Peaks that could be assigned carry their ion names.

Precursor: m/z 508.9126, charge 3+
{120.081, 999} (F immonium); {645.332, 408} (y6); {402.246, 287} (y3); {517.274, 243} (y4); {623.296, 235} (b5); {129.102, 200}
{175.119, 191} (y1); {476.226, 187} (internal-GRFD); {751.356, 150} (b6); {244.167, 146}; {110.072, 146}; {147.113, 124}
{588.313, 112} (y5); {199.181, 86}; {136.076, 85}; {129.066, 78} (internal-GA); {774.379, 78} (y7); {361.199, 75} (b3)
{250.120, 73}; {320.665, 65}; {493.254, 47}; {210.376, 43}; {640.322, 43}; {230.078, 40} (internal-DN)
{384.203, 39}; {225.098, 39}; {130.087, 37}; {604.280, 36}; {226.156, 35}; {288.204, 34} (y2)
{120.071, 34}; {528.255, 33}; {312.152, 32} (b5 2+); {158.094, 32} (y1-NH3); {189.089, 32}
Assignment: FGRFDQEGADNLR (secure)
Mods: none
Molecular formula: C65H97N21O22
Theoretical neutral mass: 1523.7117 Da
Intensity explained: 70%
Bond coverage: 9 of 12
Protein: Rhoptry neck protein RON3 (BN1205_064400, V4YW47)
Species: Toxoplasma gondii
Precursor neutral mass: 1523.716 Da

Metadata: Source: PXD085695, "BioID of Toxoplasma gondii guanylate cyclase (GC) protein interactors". The biological source of the sample is Toxoplasma gondii RH. The study looks for proteins that interact with the Toxoplasma gondii guanylate cyclase (GC) complex using BioID proximity labeling. Tachyzoites expressing endogenously tagged GC-BirA-3HA and parental untagged tachyzoites were labeled with biotin, and biotinylated proteins were captured on streptavidin beads and identified by LC-MS/MS, with two biological replicates per line. Conditions of this sample: strain: RH; material: tachyzoites (purified from human foreskin fibroblasts); treatment: biotin 160 µM; time: 18 h; medium: D10 medium on human foreskin fibroblasts; extract: streptavidin pull-down of biotinylated proteins, on-bead trypsin digest. Digested with trypsin. MS used: Q Exactive.